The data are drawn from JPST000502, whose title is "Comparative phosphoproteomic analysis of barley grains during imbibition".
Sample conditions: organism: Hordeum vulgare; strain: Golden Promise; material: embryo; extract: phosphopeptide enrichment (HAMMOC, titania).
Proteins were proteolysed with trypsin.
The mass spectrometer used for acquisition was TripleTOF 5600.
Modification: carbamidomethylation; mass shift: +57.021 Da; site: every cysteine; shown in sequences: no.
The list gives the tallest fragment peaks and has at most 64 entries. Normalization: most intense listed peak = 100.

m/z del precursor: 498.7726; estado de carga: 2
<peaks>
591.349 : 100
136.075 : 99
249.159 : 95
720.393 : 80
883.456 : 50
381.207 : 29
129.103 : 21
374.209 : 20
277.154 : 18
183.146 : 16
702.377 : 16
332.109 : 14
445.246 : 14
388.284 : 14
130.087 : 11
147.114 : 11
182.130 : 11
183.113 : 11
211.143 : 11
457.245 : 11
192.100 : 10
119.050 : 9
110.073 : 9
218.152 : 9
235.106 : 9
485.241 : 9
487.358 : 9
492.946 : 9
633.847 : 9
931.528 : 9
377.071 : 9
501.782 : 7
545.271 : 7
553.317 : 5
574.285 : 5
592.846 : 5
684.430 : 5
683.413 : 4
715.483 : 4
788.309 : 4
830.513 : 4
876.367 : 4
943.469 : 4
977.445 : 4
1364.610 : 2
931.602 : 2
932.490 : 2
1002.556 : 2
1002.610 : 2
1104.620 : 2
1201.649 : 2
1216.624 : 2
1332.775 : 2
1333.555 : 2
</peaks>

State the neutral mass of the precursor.
(m/z − 1.00728) × 2 = 995.531 Da.

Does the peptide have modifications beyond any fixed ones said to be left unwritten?
The answer is no.

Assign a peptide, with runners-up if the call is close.
LYEPLYAK
Estimated probability: 99%

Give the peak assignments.
147.114: y1, 218.152: y2, 381.207: y3, 591.349: y5, 720.393: y6, 883.456: y7, 277.154: b2, 129.103: y1-18, 130.087: y1-17, 702.377: y6-18, 485.241: b4-18, 249.159: a2, 211.143: internal-PL, 235.106: internal-YA, 374.209: internal-PLY, 445.246: internal-PLYA, 136.075: imm. Y

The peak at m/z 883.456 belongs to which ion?
m/z 883.456 is identified as y7, representing the last 7 residues (YEPLYAK), charge 1+.

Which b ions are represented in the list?
b2.

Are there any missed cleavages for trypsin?
Zero.